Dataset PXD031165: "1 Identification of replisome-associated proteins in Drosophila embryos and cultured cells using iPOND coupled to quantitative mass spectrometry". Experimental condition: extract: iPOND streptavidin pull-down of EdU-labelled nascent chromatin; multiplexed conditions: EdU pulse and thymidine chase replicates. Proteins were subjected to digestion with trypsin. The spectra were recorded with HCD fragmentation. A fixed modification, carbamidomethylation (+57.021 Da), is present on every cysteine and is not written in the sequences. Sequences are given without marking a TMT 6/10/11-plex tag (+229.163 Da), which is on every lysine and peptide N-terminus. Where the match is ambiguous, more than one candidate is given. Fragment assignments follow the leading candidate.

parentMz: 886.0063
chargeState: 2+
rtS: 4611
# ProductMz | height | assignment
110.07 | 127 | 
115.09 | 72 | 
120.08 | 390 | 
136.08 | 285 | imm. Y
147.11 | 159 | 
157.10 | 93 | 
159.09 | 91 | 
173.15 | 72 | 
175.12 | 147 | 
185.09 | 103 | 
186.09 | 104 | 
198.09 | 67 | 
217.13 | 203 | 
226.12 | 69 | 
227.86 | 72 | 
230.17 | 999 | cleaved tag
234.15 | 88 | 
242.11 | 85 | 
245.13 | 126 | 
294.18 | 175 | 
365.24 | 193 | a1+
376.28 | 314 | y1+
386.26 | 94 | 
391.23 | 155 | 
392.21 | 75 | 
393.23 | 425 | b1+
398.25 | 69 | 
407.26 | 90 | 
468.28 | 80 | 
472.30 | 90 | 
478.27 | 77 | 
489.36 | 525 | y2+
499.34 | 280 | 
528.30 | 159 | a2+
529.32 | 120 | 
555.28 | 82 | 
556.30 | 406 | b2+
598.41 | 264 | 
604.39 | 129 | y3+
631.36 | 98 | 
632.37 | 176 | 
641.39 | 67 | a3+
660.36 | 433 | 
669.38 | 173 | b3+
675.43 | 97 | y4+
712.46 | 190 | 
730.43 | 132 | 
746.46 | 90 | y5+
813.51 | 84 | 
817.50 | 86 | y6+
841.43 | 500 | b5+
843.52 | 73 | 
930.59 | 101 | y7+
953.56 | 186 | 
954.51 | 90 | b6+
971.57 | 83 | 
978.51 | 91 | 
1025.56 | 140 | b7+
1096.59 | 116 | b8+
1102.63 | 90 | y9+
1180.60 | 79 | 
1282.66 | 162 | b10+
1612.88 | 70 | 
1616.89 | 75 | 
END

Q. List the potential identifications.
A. {"YYIGDLAAADIK": 0.99}

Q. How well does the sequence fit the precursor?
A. Taking 886.0057 as the calculated m/z, the error equals +0.6 ppm.

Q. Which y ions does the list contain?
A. y1, y2, y3, y4, y5, y6, y7 and y9.